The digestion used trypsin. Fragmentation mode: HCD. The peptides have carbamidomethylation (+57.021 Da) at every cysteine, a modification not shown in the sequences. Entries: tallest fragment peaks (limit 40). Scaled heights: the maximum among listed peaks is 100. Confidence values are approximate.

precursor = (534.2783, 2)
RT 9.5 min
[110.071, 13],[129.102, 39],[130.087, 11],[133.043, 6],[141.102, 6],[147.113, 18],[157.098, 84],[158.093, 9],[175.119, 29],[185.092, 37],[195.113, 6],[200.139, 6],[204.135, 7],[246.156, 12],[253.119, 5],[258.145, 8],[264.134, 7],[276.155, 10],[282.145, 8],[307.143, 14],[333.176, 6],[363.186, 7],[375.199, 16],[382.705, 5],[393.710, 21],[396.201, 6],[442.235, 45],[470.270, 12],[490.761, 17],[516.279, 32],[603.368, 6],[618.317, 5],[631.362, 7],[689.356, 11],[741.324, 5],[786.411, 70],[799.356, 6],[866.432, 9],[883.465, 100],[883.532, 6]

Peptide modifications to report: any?
None to report.

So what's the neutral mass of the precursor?
The neutral mass is 1066.542 Da, from (m/z − 1.00728) × 2.

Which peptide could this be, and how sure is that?
SPPPAKDEAR (almost certain, 99%)

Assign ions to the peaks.
157.10 a(2) | 158.09 y(1)-NH3 | 175.12 y(1) | 185.09 b(2) | 195.11 int PP | 200.14 int AK | 246.16 y(2) | 264.13 b(3)-H2O | 282.15 b(3) | 375.20 y(3) | 393.71 y(7)++ | 442.24 y(8)++ | 490.76 y(9)++ | 618.32 y(5) | 689.36 y(6) | 786.41 y(7) | 866.43 y(8)-NH3 | 883.47 y(8)

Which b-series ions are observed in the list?
b2 and b3.

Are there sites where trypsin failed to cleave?
Missed cleavage count: 1; located after K6.

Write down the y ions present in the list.
y1, y2, y3, y5, y6, y7, y8 and y9.